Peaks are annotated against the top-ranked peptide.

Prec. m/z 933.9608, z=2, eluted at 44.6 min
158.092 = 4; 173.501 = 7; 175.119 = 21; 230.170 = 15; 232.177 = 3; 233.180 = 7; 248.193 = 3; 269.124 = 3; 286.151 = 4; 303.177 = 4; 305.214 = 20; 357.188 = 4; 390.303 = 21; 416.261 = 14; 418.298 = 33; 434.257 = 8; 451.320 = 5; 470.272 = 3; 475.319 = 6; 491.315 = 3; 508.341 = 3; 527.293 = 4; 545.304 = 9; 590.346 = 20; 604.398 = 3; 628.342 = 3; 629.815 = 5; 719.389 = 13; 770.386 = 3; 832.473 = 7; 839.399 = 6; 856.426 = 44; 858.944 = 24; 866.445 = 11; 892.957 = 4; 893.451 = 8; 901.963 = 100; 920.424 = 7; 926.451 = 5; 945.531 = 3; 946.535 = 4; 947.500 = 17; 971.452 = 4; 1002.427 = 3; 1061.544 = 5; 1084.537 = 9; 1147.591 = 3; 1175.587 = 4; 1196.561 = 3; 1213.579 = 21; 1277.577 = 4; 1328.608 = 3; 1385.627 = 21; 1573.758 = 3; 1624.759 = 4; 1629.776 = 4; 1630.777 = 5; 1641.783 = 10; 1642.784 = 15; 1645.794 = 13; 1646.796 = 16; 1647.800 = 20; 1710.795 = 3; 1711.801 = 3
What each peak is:
m/z 175.119: y1 +R
m/z 303.177: y2 +Q
m/z 416.261: y3 +L
m/z 545.304: y4 +E
m/z 920.424: y7 +NNM(+15.99)
m/z 1277.577: y10 +ELD
m/z 418.298: b1 +(+304.21)-I
m/z 475.319: b2 +G
m/z 590.346: b3 +D
m/z 719.389: b4 +E
m/z 832.473: b5 +L
m/z 947.500: b6 +D
m/z 1061.544: b7 +N
m/z 1175.587: b8 +N
m/z 158.092: y1-NH3
m/z 286.151: y2-NH3
m/z 527.293: y4-H2O
m/z 628.342: y5-CH4SO
m/z 856.426: y7-CH4SO
m/z 971.452: y8-CH4SO
m/z 1084.537: y9-CH4SO
m/z 1213.579: y10-CH4SO
m/z 1328.608: y11-CH4SO
m/z 1385.627: y12-CH4SO
m/z 390.303: a1
m/z 1147.591: a8
m/z 901.963: precursor-CH4SO 2+
m/z 305.214: cleaved tag
Suggested sequence: (+304.21)-IGDELDNNM(+15.99)ELQR
P(correct): 0.99
PTMs: a TMTpro tag on the N-terminus and oxidation on M9 | Formula: C70[13C]7H128N20[15N]2O29S | Monoisotopic mass: 1865.9114 Da | Precursor error: -2.3 ppm | Matched intensity: 64% | Backbone bonds with an ion: 12 of 12 | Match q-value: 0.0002

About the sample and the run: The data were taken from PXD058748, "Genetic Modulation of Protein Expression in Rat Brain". The specimen is from Rattus norvegicus. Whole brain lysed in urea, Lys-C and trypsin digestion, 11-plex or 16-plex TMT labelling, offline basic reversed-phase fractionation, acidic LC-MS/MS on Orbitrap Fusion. Recorded for this sample: material: whole brain. Proteins were digested with trypsin. These are HCD spectra acquired on Orbitrap Fusion.